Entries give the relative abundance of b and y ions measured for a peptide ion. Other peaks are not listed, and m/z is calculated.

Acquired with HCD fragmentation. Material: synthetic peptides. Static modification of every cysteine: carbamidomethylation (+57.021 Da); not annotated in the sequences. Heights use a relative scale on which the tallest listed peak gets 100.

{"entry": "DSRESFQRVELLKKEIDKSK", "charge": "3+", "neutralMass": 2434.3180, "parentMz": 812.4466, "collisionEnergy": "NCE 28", "ions": {"234.145": [25, "y(2)"],"362.240": [50, "y(3)"],"923.495": [25, "b(15)(2+)"],"980.037": [25, "b(16)(2+)"],"1037.550": [100, "b(17)(2+)"]}}

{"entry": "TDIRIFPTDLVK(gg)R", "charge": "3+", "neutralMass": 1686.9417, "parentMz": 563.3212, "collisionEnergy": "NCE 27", "ions": {"175.119": [14, "y(1)"],"217.082": [13, "b(2)"],"258.666": [9, "y(3)(2+)"],"315.208": [15, "y(4)(2+)"],"373.713": [13, "b(6)(2+)"],"417.257": [60, "y(2)"],"422.240": [20, "b(7)(2+)"],"471.772": [47, "y(7)(2+)"],"472.764": [12, "b(8)(2+)"],"516.325": [85, "y(3)"],"530.277": [18, "b(9)(2+)"],"545.306": [20, "y(8)(2+)"],"599.351": [26, "b(5)"],"629.409": [45, "y(4)"],"679.899": [19, "y(10)(2+)"],"736.441": [22, "y(11)(2+)"],"744.436": [71, "y(5)"],"746.420": [100, "b(6)"],"793.954": [12, "y(12)(2+)"],"843.472": [9, "b(7)"],"845.484": [32, "y(6)"],"942.537": [23, "y(7)"],"944.520": [9, "b(8)"],"1059.547": [51, "b(9)"],"1172.631": [10, "b(10)"]}}

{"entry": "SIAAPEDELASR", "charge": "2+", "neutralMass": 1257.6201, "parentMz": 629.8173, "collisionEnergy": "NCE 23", "ions": {"201.123": [48, "b(2)"],"262.151": [3, "y(2)"],"272.160": [100, "b(3)"],"333.188": [3, "y(3)"],"343.198": [51, "b(4)"],"446.272": [2, "y(4)"],"458.722": [79, "y(8)(2+)"],"494.241": [19, "y(9)(2+)"],"529.759": [7, "y(10)(2+)"],"575.315": [2, "y(5)"],"690.342": [2, "y(6)"],"819.384": [2, "y(7)"],"916.437": [78, "y(8)"],"987.474": [11, "y(9)"],"1058.511": [26, "y(10)"]}}

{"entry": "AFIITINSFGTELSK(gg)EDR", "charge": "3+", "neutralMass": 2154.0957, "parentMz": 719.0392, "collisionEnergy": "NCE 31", "ions": {"175.119": [12, "y(1)"],"219.113": [100, "b(2)"],"290.146": [9, "y(2)"],"332.197": [57, "b(3)"],"374.683": [1, "y(5)(2+)"],"419.188": [11, "y(3)"],"431.225": [3, "y(6)(2+)"],"445.281": [6, "b(4)"],"546.270": [3, "y(8)(2+)"],"574.781": [4, "y(9)(2+)"],"648.315": [10, "y(10)(2+)"],"661.326": [14, "y(4)"],"691.831": [10, "y(11)(2+)"],"748.358": [43, "y(5)"],"748.852": [29, "y(12)(2+)"],"805.394": [17, "y(13)(2+)"],"855.918": [26, "y(14)(2+)"],"861.442": [29, "y(6)"],"912.460": [20, "y(15)(2+)"],"969.002": [4, "y(16)(2+)"],"990.485": [19, "y(7)"],"1091.533": [14, "y(8)"],"1148.554": [55, "y(9)"],"1295.623": [18, "y(10)"],"1382.655": [14, "y(11)"],"1496.698": [12, "y(12)"],"1609.782": [2, "y(13)"]}}

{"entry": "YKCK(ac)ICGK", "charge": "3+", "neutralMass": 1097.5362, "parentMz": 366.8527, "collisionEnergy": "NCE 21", "ions": {"147.113": [3, "y(1)"],"182.586": [1, "y(3)(2+)"],"204.134": [8, "y(2)"],"239.128": [2, "y(4)(2+)"],"292.166": [4, "b(2)"],"311.655": [10, "b(4)(2+)"],"324.181": [3, "y(5)(2+)"],"364.165": [39, "y(3)"],"368.197": [2, "b(5)(2+)"],"404.196": [16, "y(6)(2+)"],"452.196": [4, "b(3)"],"468.244": [100, "y(7)(2+)"],"477.249": [17, "y(4)"],"622.302": [11, "b(4)"],"647.354": [2, "y(5)"],"735.386": [2, "b(5)"],"807.385": [6, "y(6)"]}}

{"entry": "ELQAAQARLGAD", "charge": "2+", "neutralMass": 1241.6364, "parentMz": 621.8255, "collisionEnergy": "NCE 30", "ions": {"134.045": [20, "y(1)"],"205.082": [22, "y(2)"],"243.134": [21, "b(2)"],"371.193": [23, "b(3)"],"442.230": [10, "b(4)"],"500.762": [11, "y(10)(2+)"],"519.788": [16, "b(10)(2+)"],"531.289": [20, "y(5)"],"555.307": [7, "b(11)(2+)"],"602.326": [46, "y(6)"],"730.384": [59, "y(7)"],"801.421": [69, "y(8)"],"868.464": [7, "b(8)"],"872.458": [100, "y(9)"],"1000.517": [29, "y(10)"]}}

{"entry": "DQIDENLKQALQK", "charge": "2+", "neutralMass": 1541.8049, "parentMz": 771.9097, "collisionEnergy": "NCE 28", "ions": {"147.113": [17, "y(1)"],"244.093": [100, "b(2)"],"275.171": [20, "y(2)"],"357.177": [15, "b(3)"],"388.255": [11, "y(3)"],"459.293": [17, "y(4)"],"472.204": [15, "b(4)"],"536.311": [7, "y(9)(2+)"],"542.767": [3, "b(9)(2+)"],"578.286": [3, "b(10)(2+)"],"587.351": [18, "y(5)"],"593.825": [14, "y(10)(2+)"],"601.246": [5, "b(5)"],"634.828": [2, "b(11)(2+)"],"650.367": [35, "y(11)(2+)"],"698.857": [2, "b(12)(2+)"],"714.396": [20, "y(12)(2+)"],"715.289": [7, "b(6)"],"715.446": [22, "y(6)"],"828.373": [12, "b(7)"],"828.530": [9, "y(7)"],"942.573": [14, "y(8)"],"956.468": [1, "b(8)"],"1071.616": [14, "y(9)"],"1084.527": [5, "b(9)"],"1155.564": [7, "b(10)"],"1186.643": [31, "y(10)"],"1268.648": [7, "b(11)"],"1299.727": [11, "y(11)"],"1396.707": [3, "b(12)"]}}